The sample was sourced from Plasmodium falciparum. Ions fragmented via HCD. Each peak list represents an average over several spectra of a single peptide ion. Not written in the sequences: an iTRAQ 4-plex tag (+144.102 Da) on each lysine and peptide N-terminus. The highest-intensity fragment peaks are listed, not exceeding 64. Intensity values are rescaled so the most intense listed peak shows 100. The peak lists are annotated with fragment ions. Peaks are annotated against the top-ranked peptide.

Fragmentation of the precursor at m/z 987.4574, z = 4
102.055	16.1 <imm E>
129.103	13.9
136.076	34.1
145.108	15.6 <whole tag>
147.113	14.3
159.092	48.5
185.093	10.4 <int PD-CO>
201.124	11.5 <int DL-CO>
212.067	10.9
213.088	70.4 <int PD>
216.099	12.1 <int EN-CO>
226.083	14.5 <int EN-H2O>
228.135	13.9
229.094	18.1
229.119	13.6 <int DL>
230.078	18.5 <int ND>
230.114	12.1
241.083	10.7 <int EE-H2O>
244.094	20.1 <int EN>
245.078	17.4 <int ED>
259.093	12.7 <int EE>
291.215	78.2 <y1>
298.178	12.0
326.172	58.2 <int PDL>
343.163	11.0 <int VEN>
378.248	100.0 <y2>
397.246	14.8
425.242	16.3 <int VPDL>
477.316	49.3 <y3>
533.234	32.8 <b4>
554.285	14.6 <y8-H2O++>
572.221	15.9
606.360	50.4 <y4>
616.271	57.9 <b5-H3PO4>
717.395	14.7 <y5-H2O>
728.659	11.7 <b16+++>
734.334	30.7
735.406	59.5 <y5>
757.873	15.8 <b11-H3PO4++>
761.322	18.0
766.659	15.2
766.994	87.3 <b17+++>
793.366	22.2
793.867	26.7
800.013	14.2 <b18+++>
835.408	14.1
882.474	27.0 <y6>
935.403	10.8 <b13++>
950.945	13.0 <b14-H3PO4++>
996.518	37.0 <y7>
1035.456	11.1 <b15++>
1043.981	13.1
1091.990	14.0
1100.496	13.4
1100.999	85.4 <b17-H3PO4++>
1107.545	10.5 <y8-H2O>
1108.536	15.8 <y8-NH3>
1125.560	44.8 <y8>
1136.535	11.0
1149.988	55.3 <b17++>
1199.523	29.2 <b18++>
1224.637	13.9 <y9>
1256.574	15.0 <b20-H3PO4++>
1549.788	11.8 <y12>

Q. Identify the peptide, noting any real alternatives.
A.
- ESGDT(ph)PKREEDEQEANDVPDLVENFEEVSK (0.95)

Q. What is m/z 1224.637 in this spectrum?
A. Assignment for m/z 1224.637: y9, i.e. the last 9 residues (VENFEEVSK), charge 1+.

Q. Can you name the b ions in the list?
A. b4, b13, b15, b16, b17 and b18.